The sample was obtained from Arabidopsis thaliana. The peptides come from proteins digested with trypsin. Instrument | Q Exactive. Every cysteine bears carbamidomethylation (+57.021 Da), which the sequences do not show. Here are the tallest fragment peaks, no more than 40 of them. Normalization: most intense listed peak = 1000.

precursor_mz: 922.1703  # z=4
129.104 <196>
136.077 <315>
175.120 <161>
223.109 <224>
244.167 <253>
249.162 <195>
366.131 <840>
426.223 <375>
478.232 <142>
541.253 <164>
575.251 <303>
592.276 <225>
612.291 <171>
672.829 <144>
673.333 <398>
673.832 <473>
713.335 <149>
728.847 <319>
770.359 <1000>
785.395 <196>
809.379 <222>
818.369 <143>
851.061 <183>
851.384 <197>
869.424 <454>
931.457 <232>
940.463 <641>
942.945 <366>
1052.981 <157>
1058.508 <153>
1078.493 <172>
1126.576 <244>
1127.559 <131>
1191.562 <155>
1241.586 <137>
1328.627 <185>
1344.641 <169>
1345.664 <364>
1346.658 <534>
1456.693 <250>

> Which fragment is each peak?
175.120 (y1), 426.223 (y3), 541.253 (y4), 612.291 (y5), 713.335 (y6), 770.359 (y7), 869.424 (y8), 940.463 (y9), 1126.576 (y11), 1241.586 (y12), 1328.627 (y13), 1456.693 (y15), 728.847 (y15++), 785.395 (y16++), 942.945 (y19++), 1052.981 (y21++), 478.232 (b4), 592.276 (b5), 818.369 (b7), 931.457 (b8), 1078.493 (b9), 1191.562 (b10), 575.251 (b5-NH3), 136.077 (Y immonium)

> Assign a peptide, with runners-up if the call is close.
DKYANPEIM[+15.9949]IM[+15.9949]ENGYGEELGASDSVAVGTADHNR (confident)

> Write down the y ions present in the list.
y1, y3, y4, y5, y6, y7, y8, y9, y11, y12, y13, y15, y16, y19 and y21.

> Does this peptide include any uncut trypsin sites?
Cleavage did not occur after K2; the total is 1.